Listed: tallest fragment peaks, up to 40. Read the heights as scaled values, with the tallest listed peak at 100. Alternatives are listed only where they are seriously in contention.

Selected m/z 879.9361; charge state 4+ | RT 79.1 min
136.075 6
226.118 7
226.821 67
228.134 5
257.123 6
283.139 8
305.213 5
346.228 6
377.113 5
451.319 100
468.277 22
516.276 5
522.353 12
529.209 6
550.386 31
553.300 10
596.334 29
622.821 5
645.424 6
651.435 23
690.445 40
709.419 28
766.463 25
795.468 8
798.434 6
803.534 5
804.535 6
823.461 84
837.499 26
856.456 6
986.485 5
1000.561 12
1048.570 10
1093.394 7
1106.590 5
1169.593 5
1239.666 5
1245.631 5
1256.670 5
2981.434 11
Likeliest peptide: (+304.21)-YQLNPQGM(+15.99)DTSNMDVFVQQYADTVK(+304.21)
P(correct): 50%
Other possibilities: (+304.21)-YQLNPQGMDTSNM(+15.99)DVFVQQYADTVK(+304.21) - 45%
Too few site-determining ions to place the modification firmly.
Observed mass: 3515.715 Da
Assigned peaks (best match): {"y1": 451.319, "b4": 823.461, "y2": 550.386, "b2": 596.334, "b3": 709.419, "y5": 837.499, "y4": 766.463, "y3": 651.435, "b1": 468.277, "y6": 1000.561, "b6": 1048.570, "a4": 795.468, "internal PQG": 283.139, "internal PQ": 226.118, "immonium Y": 136.075, "internal QQ": 257.123, "y8": 1256.670, "internal LN": 228.134, "intact tag": 305.213}
Looks chimeric with: (+304.21)-YSTAAGMSIGIDDM(+15.99)VIPAAK(+304.21) [z=3] - y2 522.353, y4 690.445, b5 798.434, y5 803.534, b7 986.485

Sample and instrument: Enzyme used for proteolysis: trypsin. Which instrument? Orbitrap Fusion Lumos.